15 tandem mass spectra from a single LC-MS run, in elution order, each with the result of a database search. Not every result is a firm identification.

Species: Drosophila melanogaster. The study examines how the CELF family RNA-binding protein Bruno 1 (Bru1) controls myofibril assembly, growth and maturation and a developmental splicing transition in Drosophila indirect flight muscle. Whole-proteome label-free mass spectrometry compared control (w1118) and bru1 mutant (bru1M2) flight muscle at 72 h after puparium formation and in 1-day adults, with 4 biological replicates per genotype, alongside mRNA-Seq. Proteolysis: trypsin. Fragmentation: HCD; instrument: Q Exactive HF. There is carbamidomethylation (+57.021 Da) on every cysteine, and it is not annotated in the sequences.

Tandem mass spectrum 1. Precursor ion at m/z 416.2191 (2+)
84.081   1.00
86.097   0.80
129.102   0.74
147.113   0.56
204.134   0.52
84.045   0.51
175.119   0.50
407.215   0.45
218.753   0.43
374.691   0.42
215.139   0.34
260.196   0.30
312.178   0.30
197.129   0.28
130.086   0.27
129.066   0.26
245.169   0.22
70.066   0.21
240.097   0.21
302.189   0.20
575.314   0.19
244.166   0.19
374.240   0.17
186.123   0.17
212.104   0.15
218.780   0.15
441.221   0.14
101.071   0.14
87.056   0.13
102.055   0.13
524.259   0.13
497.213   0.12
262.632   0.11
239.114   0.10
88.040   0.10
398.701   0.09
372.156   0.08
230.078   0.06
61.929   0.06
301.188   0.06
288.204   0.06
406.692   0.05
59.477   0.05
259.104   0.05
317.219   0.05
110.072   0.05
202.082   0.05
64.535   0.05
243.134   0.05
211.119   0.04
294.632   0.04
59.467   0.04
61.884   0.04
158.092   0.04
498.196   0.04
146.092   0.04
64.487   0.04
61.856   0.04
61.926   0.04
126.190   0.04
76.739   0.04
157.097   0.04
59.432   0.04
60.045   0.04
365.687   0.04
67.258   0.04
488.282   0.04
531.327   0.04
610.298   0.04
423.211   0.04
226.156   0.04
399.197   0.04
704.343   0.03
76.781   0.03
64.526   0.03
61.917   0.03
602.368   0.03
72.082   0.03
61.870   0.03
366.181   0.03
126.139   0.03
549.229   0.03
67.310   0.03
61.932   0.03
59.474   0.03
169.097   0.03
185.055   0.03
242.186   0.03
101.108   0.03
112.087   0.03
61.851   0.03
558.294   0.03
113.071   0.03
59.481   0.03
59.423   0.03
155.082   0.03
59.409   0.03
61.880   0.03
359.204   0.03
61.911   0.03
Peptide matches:
* QQSNGLGK, very high, 99%
Mods: none
Observed mass: 830.424 Da
Residues whose order the peaks leave open: none
Assignments:
| m/z | ion |
|---|---|
| 84.081 | K-NH3 immonium |
| 86.097 | L/I immonium |
| 129.102 | y1-H2O |
| 147.113 | y1 |
| 204.134 | y2 |
| 84.045 | Q-NH3 immonium |
| 407.215 | precursor-H2O^2 |
| 130.086 | y1-NH3 |
| 240.097 | b2-NH3 |
| 575.314 | y6 |
| 374.240 | y4 |
| 186.123 | y2-H2O |
| 101.071 | a1 |
| 87.056 | N immonium |
| 497.213 | b5-H2O |
| 239.114 | b2-H2O |
| 259.104 | SNG internal |
| 317.219 | y3 |
| 498.196 | b5-NH3 |
| 60.045 | S immonium |
| 488.282 | y5 |
| 610.298 | b6-H2O |
| 101.108 | K immonium |
| 558.294 | y6-NH3 |

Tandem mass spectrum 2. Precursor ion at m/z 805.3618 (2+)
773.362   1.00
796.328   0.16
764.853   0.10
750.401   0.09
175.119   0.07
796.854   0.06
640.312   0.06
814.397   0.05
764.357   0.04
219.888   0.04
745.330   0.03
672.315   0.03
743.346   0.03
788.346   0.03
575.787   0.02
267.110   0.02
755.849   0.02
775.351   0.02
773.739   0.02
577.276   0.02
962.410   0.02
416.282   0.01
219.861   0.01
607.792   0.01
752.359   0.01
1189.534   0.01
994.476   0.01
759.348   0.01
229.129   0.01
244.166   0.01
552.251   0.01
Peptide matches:
* HEEREDGHGM[Oxidation]IQR, high, 90%
Mods: oxidation on M10
Observed mass: 1608.709 Da
Residues whose order the peaks leave open: H1-E2, E5-D6, G7-Q12
Assignments:
| m/z | ion |
|---|---|
| 773.362 | precursor-CH4SO^2 |
| 796.328 | b6 |
| 750.401 | y7-CH4SO |
| 175.119 | y1 |
| 796.854 | precursor-NH3^2 |
| 640.312 | y11-CH4SO^2 |
| 814.397 | y7 |
| 672.315 | y11^2 |
| 575.787 | y10-CH4SO^2 |
| 267.110 | b2 |
| 607.792 | y10^2 |
| 994.476 | y9-CH4SO |
| 552.251 | b4 |

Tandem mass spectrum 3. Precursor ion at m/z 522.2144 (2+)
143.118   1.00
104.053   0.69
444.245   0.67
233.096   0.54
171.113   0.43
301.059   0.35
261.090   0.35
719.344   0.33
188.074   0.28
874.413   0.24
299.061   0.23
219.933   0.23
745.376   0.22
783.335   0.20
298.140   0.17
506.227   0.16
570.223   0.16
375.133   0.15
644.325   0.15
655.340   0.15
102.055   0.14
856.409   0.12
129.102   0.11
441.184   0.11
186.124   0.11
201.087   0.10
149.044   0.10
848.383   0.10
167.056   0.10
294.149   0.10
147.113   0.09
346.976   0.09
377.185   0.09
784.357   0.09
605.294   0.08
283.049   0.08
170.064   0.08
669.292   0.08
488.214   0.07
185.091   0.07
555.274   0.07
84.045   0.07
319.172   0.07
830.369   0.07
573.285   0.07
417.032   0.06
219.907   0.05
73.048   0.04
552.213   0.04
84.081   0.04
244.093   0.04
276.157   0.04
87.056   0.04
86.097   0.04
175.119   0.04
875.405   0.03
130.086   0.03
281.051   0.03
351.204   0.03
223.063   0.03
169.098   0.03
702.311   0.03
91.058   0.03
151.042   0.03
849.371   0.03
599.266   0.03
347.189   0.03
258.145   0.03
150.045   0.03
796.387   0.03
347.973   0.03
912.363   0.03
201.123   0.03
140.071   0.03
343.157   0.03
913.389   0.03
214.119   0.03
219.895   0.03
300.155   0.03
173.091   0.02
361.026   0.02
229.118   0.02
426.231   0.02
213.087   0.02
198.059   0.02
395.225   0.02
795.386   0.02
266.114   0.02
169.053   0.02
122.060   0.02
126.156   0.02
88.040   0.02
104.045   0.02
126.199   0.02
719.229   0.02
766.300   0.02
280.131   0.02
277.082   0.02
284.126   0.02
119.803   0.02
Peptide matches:
* MENVEM[Oxidation]M[Oxidation]K, very high, 99%
Mods: oxidation on M6 and oxidation on M7
Observed mass: 1042.414 Da
Residues whose order the peaks leave open: none
Assignments:
| m/z | ion |
|---|---|
| 104.053 | M immonium |
| 233.096 | a2 |
| 261.090 | b2 |
| 719.344 | y6-CH4SO |
| 783.335 | y6 |
| 506.227 | y4-CH4SO |
| 570.223 | y4 |
| 375.133 | b3 |
| 102.055 | E immonium |
| 129.102 | y1-H2O |
| 441.184 | y3 |
| 848.383 | y7-CH4SO |
| 294.149 | y2 |
| 147.113 | y1 |
| 377.185 | y3-CH4SO |
| 605.294 | y5-CH4SO |
| 669.292 | y5 |
| 84.045 | E-H2O immonium |
| 552.213 | y4-H2O |
| 84.081 | K-NH3 immonium |
| 87.056 | N immonium |
| 130.086 | y1-NH3 |
| 912.363 | y7 |
| 766.300 | y6-NH3 |
Apparently also in the isolation window: AVETAEPAEK [z=2] - b2 171.113, y2 276.157, b3 300.155, y4 444.245, y5 573.285, y6 644.325, y7 745.376, y8 874.413

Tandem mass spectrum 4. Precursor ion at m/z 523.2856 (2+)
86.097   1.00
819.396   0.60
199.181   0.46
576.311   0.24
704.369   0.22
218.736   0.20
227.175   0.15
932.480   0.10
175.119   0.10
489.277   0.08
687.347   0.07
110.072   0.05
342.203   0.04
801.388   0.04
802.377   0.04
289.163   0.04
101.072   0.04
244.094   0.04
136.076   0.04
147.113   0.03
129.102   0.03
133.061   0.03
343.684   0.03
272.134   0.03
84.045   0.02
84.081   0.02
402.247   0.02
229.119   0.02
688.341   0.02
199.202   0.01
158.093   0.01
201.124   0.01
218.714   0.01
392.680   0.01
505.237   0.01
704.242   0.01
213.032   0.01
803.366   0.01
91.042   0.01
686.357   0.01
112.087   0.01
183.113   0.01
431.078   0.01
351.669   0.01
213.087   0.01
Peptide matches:
* ILDQSSINR, very high, 99%
Mods: none
Observed mass: 1044.557 Da
Residues whose order the peaks leave open: none
Assignments:
| m/z | ion |
|---|---|
| 86.097 | L/I immonium |
| 819.396 | y7 |
| 199.181 | a2 |
| 576.311 | y5 |
| 704.369 | y6 |
| 227.175 | b2 |
| 932.480 | y8 |
| 175.119 | y1 |
| 489.277 | y4 |
| 687.347 | y6-NH3 |
| 342.203 | b3 |
| 801.388 | y7-H2O |
| 802.377 | y7-NH3 |
| 289.163 | y2 |
| 101.072 | Q immonium |
| 244.094 | DQ internal |
| 343.684 | y6-H2O^2 |
| 272.134 | y2-NH3 |
| 84.045 | Q-NH3 immonium |
| 402.247 | y3 |
| 229.119 | LD internal |
| 158.093 | y1-NH3 |
| 201.124 | SI internal |
| 686.357 | y6-H2O |
| 112.087 | R-NH3 immonium |
| 183.113 | SI-H2O internal |

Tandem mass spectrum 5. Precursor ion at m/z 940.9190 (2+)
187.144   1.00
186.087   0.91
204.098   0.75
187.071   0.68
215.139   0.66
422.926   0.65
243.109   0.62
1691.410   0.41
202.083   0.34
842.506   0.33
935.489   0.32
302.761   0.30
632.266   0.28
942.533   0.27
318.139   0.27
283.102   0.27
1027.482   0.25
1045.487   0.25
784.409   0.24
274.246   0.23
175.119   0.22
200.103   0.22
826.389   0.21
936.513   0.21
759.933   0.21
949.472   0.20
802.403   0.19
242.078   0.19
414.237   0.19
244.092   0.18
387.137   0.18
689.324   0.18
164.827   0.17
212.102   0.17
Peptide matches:
* TLAQM[Oxidation]QLNEETSNSNQG, high, 90%
Mods: oxidation on M5
Observed mass: 1879.823 Da
Residues whose order the peaks leave open: T1-L2, A3-Q4, M5-Q6, N8-E9, E10-S14, Q16-G17
Assignments:
| m/z | ion |
|---|---|
| 187.144 | a2 |
| 186.087 | y2-H2O |
| 204.098 | y2 |
| 187.071 | y2-NH3 |
| 215.139 | b2 |
| 318.139 | y3 |
| 1027.482 | b9-H2O |
| 1045.487 | b9 |
| 784.409 | b7-H2O |
| 802.403 | b7 |
| 414.237 | b4 |
| 689.324 | b6 |

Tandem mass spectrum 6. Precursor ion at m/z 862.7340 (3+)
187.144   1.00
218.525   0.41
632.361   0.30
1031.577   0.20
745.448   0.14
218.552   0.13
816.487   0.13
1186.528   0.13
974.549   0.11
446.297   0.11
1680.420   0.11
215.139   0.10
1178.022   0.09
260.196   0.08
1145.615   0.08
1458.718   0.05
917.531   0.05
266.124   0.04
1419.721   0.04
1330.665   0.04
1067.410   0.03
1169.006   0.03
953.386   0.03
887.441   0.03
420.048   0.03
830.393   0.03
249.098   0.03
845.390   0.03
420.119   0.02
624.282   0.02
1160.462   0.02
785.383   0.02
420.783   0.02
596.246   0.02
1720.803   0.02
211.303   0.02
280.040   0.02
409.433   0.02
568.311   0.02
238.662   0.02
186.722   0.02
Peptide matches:
* TIGNGSAQHADDNCNGGTAIGESVIK, high, 90%
Mods: only the fixed ones
Observed mass: 2585.180 Da
Residues whose order the peaks leave open: T1-I2, G3-H9, A10-C14, G21-E22, S23-V24, I25-K26
Assignments:
| m/z | ion |
|---|---|
| 187.144 | a2 |
| 632.361 | y6 |
| 1031.577 | y11 |
| 745.448 | y7 |
| 816.487 | y8 |
| 1186.528 | y24^2 |
| 974.549 | y10 |
| 446.297 | y4 |
| 215.139 | b2 |
| 1178.022 | y24-NH3^2 |
| 260.196 | y2 |
| 1145.615 | y12 |
| 917.531 | y9 |
| 266.124 | QH internal |
| 1720.803 | y17 |

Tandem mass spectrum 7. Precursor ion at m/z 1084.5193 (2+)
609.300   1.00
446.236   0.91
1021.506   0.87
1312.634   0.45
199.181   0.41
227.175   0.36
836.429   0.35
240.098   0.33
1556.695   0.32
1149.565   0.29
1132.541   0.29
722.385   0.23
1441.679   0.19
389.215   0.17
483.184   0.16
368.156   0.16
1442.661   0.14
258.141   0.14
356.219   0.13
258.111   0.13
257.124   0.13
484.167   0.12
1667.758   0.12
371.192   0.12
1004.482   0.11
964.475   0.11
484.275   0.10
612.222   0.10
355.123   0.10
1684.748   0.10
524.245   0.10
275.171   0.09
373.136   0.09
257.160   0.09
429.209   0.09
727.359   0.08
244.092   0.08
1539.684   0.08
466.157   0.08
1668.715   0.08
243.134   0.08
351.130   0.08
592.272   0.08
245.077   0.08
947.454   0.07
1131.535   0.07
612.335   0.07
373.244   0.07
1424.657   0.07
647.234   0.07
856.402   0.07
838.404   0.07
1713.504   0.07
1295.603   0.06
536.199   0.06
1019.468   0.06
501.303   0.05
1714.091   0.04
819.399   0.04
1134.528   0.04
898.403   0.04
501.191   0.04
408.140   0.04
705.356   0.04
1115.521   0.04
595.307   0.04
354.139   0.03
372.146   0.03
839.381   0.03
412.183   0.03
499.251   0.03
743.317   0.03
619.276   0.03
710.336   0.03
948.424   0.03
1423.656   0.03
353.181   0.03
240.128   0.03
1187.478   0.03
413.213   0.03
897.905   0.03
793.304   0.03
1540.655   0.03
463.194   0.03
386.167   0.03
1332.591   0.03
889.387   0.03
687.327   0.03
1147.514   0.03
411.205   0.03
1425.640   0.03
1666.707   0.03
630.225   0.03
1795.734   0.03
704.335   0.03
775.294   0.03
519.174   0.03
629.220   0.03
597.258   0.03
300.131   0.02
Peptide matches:
* LLEQQDEYQGQNIYGNQK, very high, 99%
Mods: none
Observed mass: 2167.024 Da
Residues whose order the peaks leave open: Q17-K18
Assignments:
| m/z | ion |
|---|---|
| 609.300 | y5 |
| 446.236 | y4 |
| 1021.506 | y9 |
| 1312.634 | y11 |
| 199.181 | a2 |
| 227.175 | b2 |
| 836.429 | y7 |
| 1556.695 | y13 |
| 1149.565 | y10 |
| 1132.541 | y10-NH3 |
| 722.385 | y6 |
| 1441.679 | y12 |
| 389.215 | y3 |
| 368.156 | EQQ-H2O internal |
| 258.141 | y2-NH3 |
| 356.219 | b3 |
| 257.124 | QQ internal |
| 371.192 | LEQ internal |
| 1004.482 | y9-NH3 |
| 964.475 | y8 |
| 484.275 | b4 |
| 355.123 | QDE-H2O internal |
| 1684.748 | y14 |
| 275.171 | y2 |
| 373.136 | QDE internal |
| 257.160 | y2-H2O |
| 429.209 | y4-NH3 |
| 727.359 | b6 |
| 244.092 | QD internal |
| 1539.684 | y13-NH3 |
| 243.134 | LE internal |
| 592.272 | y5-NH3 |
| 245.077 | DE internal |
| 947.454 | y8-NH3 |
| 612.335 | b5 |
| 1424.657 | y12-NH3 |
| 856.402 | b7 |
| 838.404 | b7-H2O |
| 1295.603 | y11-NH3 |
| 536.199 | QDEY internal |
| 1019.468 | b8 |
| 819.399 | y7-NH3 |
| 898.403 | y15-NH3^2 |
| 501.191 | EQQD internal |
| 408.140 | DEY internal |
| 705.356 | y6-NH3 |
| 595.307 | b5-NH3 |
| 839.381 | b7-NH3 |
| 499.251 | LEQQ internal |
| 710.336 | b6-NH3 |
| 1423.656 | y12-H2O |
| 353.181 | LEQ-H2O internal |
| 413.213 | GQNI internal |
| 897.905 | y15-H2O^2 |
| 463.194 | YGNQ internal |
| 386.167 | EQQ internal |
| 1332.591 | b11 |
| 1147.514 | b9 |
| 300.131 | GQN internal |

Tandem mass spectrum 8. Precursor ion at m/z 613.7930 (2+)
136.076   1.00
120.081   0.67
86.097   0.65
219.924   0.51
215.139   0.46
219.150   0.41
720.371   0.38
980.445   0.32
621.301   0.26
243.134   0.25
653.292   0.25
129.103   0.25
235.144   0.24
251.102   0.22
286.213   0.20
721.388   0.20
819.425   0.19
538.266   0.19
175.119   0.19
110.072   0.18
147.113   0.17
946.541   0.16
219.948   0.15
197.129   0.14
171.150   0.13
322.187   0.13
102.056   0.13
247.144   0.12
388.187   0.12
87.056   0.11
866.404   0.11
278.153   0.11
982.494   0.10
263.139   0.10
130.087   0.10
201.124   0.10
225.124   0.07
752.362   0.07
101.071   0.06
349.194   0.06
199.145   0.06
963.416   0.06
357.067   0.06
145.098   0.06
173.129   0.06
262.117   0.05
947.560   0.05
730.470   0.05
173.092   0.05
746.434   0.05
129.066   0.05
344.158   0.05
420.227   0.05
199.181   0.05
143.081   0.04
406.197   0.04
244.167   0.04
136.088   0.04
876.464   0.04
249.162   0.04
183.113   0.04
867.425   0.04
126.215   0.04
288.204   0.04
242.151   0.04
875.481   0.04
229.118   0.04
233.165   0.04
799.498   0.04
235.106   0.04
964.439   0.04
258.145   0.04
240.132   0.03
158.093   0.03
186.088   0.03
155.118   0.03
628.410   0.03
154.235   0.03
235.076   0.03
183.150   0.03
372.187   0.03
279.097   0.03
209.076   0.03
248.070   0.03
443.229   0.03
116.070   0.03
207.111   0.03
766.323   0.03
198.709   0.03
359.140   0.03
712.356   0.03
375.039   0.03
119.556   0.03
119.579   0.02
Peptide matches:
* VFNNVDSEFR, very high, 99%
Mods: none
Observed mass: 1225.571 Da
Residues whose order the peaks leave open: V1-F2, S7-E8
Assignments:
| m/z | ion |
|---|---|
| 120.081 | F immonium |
| 219.150 | a2 |
| 980.445 | y8 |
| 653.292 | y5 |
| 538.266 | y4 |
| 175.119 | y1 |
| 322.187 | y2 |
| 102.056 | E immonium |
| 247.144 | b2 |
| 87.056 | N immonium |
| 866.404 | y7 |
| 752.362 | y6 |
| 963.416 | y8-NH3 |
| 344.158 | b3-NH3 |
| 158.093 | y1-NH3 |

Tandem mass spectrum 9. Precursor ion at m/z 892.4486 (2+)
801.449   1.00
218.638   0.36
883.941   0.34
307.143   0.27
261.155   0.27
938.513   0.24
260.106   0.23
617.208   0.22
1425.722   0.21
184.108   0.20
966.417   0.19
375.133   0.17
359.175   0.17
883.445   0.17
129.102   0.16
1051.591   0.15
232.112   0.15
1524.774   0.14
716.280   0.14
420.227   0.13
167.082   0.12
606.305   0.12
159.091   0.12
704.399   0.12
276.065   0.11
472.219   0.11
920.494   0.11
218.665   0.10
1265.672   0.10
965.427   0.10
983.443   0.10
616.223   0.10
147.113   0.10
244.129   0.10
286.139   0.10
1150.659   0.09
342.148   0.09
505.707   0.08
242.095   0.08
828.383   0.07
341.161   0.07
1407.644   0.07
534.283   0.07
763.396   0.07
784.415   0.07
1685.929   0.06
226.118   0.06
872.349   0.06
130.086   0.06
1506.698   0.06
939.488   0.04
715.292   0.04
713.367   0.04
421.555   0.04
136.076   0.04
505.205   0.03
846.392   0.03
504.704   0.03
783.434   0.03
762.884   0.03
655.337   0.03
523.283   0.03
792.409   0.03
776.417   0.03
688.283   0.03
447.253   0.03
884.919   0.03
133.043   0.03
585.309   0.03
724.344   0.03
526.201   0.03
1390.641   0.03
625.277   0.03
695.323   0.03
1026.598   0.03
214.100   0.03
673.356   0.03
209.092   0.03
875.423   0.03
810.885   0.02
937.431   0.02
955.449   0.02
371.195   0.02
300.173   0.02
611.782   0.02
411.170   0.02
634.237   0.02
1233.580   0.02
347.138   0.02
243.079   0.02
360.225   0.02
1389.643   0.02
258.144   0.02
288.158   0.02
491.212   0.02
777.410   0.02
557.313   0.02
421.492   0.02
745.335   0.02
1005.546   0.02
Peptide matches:
* QMVCDVLHPGLSSVNK, very high, 99%
Mods: only the fixed ones
Observed mass: 1782.883 Da
Residues whose order the peaks leave open: Q1-M2, G10-L11
Assignments:
| m/z | ion |
|---|---|
| 801.449 | y8 |
| 883.941 | precursor-NH3^2 |
| 261.155 | y2 |
| 938.513 | y9 |
| 260.106 | b2 |
| 617.208 | b5-NH3 |
| 1425.722 | y13 |
| 966.417 | b8-NH3 |
| 375.133 | VCD internal |
| 359.175 | b3 |
| 883.445 | precursor-H2O^2 |
| 129.102 | y1-H2O |
| 1051.591 | y10 |
| 232.112 | a2 |
| 1524.774 | y14 |
| 716.280 | b6-NH3 |
| 704.399 | y7 |
| 276.065 | CD internal |
| 920.494 | y9-H2O |
| 1265.672 | y12 |
| 965.427 | b8-H2O |
| 983.443 | b8 |
| 616.223 | b5-H2O |
| 147.113 | y1 |
| 244.129 | y2-NH3 |
| 1150.659 | y11 |
| 342.148 | b3-NH3 |
| 242.095 | b2-H2O |
| 828.383 | b7-H2O |
| 341.161 | b3-H2O |
| 1407.644 | b13-NH3 |
| 534.283 | y5 |
| 784.415 | y8-NH3 |
| 130.086 | y1-NH3 |
| 1506.698 | b14-NH3 |
| 715.292 | b6-H2O |
| 713.367 | y13^2 |
| 846.392 | b7 |
| 783.434 | y8-H2O |
| 762.884 | y14^2 |
| 447.253 | y4 |
| 133.043 | C(cam) immonium |
| 810.885 | b15-NH3^2 |
| 955.449 | a8 |
| 634.237 | b5 |
| 1233.580 | b11-NH3 |
| 243.079 | b2-NH3 |
| 360.225 | y3 |
| 258.144 | GLS internal |
| 288.158 | LSS internal |

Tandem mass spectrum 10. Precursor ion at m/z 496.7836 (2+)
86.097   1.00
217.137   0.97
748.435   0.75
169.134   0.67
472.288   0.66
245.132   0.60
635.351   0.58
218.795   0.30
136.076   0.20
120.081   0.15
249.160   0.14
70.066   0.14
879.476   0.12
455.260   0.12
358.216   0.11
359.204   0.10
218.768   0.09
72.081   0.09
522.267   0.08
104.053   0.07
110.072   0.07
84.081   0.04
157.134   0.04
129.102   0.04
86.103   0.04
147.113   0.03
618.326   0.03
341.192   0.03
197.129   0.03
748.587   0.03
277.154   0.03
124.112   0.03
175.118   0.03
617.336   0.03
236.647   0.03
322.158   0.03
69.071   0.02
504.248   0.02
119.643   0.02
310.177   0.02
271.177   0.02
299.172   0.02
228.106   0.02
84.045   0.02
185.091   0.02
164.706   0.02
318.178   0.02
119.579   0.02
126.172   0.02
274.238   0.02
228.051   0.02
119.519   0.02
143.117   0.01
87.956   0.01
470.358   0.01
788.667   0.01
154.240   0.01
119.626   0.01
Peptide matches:
* IMLYPSRI, very high, 99%
Mods: none
Observed mass: 991.553 Da
Residues whose order the peaks leave open: S6-I8
Assignments:
| m/z | ion |
|---|---|
| 86.097 | L/I immonium |
| 217.137 | a2 |
| 748.435 | y6 |
| 472.288 | y4 |
| 245.132 | b2 |
| 635.351 | y5 |
| 136.076 | Y immonium |
| 249.160 | LY-CO internal |
| 70.066 | P immonium |
| 879.476 | y7 |
| 455.260 | y4-NH3 |
| 358.216 | b3 |
| 104.053 | M immonium |
| 618.326 | b5 |
| 341.192 | PSR internal |
| 277.154 | LY internal |
| 617.336 | y5-H2O |
| 236.647 | y4^2 |
| 271.177 | y2-NH3 |
| 185.091 | PS internal |
| 318.178 | y5^2 |

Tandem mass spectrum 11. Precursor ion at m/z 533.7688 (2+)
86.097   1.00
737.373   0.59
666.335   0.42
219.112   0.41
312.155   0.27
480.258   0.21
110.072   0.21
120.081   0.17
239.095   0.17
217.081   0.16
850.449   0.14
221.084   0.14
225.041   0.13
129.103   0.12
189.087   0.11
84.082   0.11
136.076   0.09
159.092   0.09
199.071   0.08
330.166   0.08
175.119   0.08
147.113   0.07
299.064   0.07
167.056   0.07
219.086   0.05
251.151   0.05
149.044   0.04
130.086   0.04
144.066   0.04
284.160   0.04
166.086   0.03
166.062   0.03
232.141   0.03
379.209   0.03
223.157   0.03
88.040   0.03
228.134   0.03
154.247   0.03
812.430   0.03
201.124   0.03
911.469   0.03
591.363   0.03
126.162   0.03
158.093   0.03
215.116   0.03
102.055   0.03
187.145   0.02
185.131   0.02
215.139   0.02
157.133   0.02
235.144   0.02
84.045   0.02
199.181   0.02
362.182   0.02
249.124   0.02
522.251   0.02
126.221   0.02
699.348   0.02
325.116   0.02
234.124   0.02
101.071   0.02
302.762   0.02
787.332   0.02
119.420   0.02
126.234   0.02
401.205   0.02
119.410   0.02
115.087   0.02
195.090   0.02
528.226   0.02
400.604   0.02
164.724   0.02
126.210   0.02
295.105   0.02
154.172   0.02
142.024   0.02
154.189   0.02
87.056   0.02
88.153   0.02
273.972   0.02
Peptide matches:
* DTIAWTFGR, very high, 99%
Mods: none
Observed mass: 1065.523 Da
Residues whose order the peaks leave open: D1-T2
Assignments:
| m/z | ion |
|---|---|
| 86.097 | L/I immonium |
| 737.373 | y6 |
| 666.335 | y5 |
| 312.155 | b3-H2O |
| 480.258 | y4 |
| 120.081 | F immonium |
| 217.081 | b2 |
| 850.449 | y7 |
| 189.087 | a2 |
| 159.092 | W immonium |
| 199.071 | b2-H2O |
| 330.166 | b3 |
| 175.119 | y1 |
| 232.141 | y2 |
| 379.209 | y3 |
| 88.040 | a1 |
| 158.093 | y1-NH3 |
| 215.116 | y2-NH3 |
| 187.145 | TI-CO internal |
| 185.131 | IA internal |
| 215.139 | TI internal |
| 157.133 | IA-CO internal |
| 362.182 | y3-NH3 |
| 249.124 | TF internal |
| 401.205 | b4 |

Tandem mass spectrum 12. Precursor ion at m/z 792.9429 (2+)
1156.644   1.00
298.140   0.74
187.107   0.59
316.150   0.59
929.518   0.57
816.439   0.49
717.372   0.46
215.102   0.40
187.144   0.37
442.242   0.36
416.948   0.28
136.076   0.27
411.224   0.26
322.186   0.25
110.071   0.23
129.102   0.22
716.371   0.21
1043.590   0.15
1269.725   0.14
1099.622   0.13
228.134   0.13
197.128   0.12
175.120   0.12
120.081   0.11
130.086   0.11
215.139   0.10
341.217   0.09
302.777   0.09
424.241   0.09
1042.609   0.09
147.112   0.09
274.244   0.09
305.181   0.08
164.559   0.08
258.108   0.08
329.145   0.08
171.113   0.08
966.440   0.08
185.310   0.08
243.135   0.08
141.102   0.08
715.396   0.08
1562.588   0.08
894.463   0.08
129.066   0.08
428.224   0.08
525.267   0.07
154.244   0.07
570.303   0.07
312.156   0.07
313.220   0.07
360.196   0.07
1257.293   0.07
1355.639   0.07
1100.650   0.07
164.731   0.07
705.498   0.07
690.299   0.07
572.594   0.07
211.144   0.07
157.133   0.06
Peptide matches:
* DVTIGGIIVFQHTGK, very high, 99%
Mods: none
Observed mass: 1583.871 Da
Residues whose order the peaks leave open: D1-V2, T13-G14
Assignments:
| m/z | ion |
|---|---|
| 1156.644 | y11 |
| 298.140 | b3-H2O |
| 187.107 | a2 |
| 316.150 | b3 |
| 929.518 | y8 |
| 816.439 | y7 |
| 717.372 | y6 |
| 215.102 | b2 |
| 187.144 | TI-CO internal |
| 442.242 | y4 |
| 411.224 | b4-H2O |
| 110.071 | H immonium |
| 129.102 | y1-H2O |
| 1269.725 | y12 |
| 1099.622 | y10 |
| 228.134 | IGG internal |
| 197.128 | TI-H2O internal |
| 120.081 | F immonium |
| 130.086 | y1-NH3 |
| 215.139 | TI internal |
| 341.217 | IGGI internal |
| 1042.609 | y9 |
| 147.112 | y1 |
| 305.181 | y3 |
| 171.113 | IG internal |
| 525.267 | b6-H2O |
| 570.303 | y5 |

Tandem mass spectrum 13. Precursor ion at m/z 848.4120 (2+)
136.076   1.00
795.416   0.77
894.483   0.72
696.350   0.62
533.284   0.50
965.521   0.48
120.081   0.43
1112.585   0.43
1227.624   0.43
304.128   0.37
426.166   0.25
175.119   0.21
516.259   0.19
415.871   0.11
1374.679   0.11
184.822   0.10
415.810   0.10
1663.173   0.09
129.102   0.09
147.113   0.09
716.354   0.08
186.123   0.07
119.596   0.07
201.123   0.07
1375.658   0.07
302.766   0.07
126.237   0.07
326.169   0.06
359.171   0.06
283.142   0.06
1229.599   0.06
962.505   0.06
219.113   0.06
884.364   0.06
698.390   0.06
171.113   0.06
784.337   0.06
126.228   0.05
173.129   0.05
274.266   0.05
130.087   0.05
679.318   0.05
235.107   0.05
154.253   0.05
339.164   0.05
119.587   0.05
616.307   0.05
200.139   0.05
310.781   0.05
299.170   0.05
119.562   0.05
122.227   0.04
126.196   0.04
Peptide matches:
* GTYFDFAVVYPNFR, very high, 99%
Mods: none
Observed mass: 1694.809 Da
Residues whose order the peaks leave open: G1-Y3, P11-F13
Assignments:
| m/z | ion |
|---|---|
| 136.076 | Y immonium |
| 795.416 | y6 |
| 894.483 | y7 |
| 696.350 | y5 |
| 533.284 | y4 |
| 965.521 | y8 |
| 120.081 | F immonium |
| 1112.585 | y9 |
| 1227.624 | y10 |
| 304.128 | b3-H2O |
| 426.166 | YFD internal |
| 175.119 | y1 |
| 516.259 | y4-NH3 |
| 1374.679 | y11 |
| 359.171 | PNF internal |
| 219.113 | FA internal |
| 171.113 | AV internal |
| 784.337 | b7-H2O |
| 679.318 | y5-NH3 |

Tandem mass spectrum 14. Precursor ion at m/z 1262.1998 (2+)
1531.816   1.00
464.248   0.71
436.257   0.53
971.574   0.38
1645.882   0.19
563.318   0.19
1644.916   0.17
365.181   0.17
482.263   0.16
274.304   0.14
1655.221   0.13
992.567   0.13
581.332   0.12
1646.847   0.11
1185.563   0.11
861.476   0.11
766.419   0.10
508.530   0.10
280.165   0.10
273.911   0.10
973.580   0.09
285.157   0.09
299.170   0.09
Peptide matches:
* EPVGVVGQIIPWNYPLLMLAWK, high, 90%
Mods: none
Observed mass: 2522.385 Da
Residues whose order the peaks leave open: E1-V5, G7-Q8, P11-Y14, P15-K22
Assignments:
| m/z | ion |
|---|---|
| 1531.816 | y12 |
| 464.248 | b5-H2O |
| 971.574 | y8 |
| 563.318 | b6-H2O |
| 1644.916 | y13 |
| 365.181 | b4-H2O |
| 482.263 | b5 |
| 992.567 | b10 |
| 581.332 | b6 |
| 861.476 | b9-H2O |
| 766.419 | b8 |
| 285.157 | VGQ internal |
| 299.170 | GQI internal |

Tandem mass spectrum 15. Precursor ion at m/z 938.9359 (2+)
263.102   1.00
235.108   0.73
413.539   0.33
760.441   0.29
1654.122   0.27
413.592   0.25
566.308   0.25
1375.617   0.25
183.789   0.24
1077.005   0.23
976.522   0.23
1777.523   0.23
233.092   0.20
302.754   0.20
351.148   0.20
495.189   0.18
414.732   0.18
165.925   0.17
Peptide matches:
* DFMTFMQNTLQELMK, low, 60%
* another sequence or form, low, 40%
Observed mass: 1875.857 Da
Assignments:
| m/z | ion |
|---|---|
| 263.102 | b2 |
| 235.108 | a2 |
| 976.522 | y8 |
| 495.189 | b4 |